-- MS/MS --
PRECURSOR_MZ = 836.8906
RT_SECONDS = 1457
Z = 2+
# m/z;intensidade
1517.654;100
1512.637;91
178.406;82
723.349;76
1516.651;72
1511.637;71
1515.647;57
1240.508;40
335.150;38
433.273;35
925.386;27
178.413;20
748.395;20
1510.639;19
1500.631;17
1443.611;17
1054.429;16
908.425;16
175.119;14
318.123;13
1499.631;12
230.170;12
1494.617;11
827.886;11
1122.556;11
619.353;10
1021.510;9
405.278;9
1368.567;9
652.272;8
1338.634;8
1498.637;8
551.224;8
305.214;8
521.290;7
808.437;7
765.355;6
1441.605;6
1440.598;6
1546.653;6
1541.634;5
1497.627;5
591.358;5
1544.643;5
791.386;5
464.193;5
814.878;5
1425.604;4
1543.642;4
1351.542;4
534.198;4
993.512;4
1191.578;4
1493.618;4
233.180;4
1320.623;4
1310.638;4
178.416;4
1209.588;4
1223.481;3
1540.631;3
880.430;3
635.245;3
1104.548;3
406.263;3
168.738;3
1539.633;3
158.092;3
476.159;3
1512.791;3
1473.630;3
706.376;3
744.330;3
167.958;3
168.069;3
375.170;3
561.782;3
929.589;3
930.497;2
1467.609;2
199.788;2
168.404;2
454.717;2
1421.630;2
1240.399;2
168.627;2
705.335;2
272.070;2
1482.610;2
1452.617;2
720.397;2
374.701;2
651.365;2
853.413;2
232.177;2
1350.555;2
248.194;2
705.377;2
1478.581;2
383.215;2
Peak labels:
1240.508,y9
335.150,y2
433.273,b1
925.386,y7
748.395,b3
1054.429,y8
908.425,b4
175.119,y1
318.123,y2-NH3
827.886,prec-H2O(2+)
1122.556,b6
619.353,b2
1021.510,b5
405.278,a1
652.272,y5
1338.634,b8
551.224,y4
305.214,tag ion
765.355,y6
591.358,a2
464.193,y3
534.198,y4-NH3
993.512,a5
1191.578,b7-H2O
1320.623,b8-H2O
1310.638,a8
1209.588,b7
1223.481,y9-NH3
880.430,a4
635.245,y5-NH3
1104.548,b6-H2O
158.092,y1-NH3
476.159,internal WEC[Carbamidomethyl]
375.170,internal C[Carbamidomethyl]LT
720.397,a3
Proposed sequence: [TMTpro]-QWEC[Carbamidomethyl]LTSEC[Carbamidomethyl]R
Posterior probability: 99%
PTMs: a TMTpro tag on the N-terminus, carbamidomethylation on C4 and carbamidomethylation on C9
Calculated mass: 1671.7670 Da
Error: -0.2 ppm
Explained intensity: 30%
Backbone bonds with an ion: 9 of 9
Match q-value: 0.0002
Species: Homo sapiens
Precursor neutral mass: 1671.767 Da
Order not shown by the fragments: none

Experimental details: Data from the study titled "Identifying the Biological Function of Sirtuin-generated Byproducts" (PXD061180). The sample material stems from Homo sapiens. Sample conditions: strain: HCT116; material: cell lysate; extract: soluble fraction after 48-58 °C heat gradient; multiplexed treatments: water control, O-acetyl-ADP-ribose, ADP-ribose, nicotinamide, NAD, AMP (1 mM each). The enzyme used for digestion was trypsin. The instrument in this experiment was Orbitrap Fusion Lumos; ions were fragmented by HCD.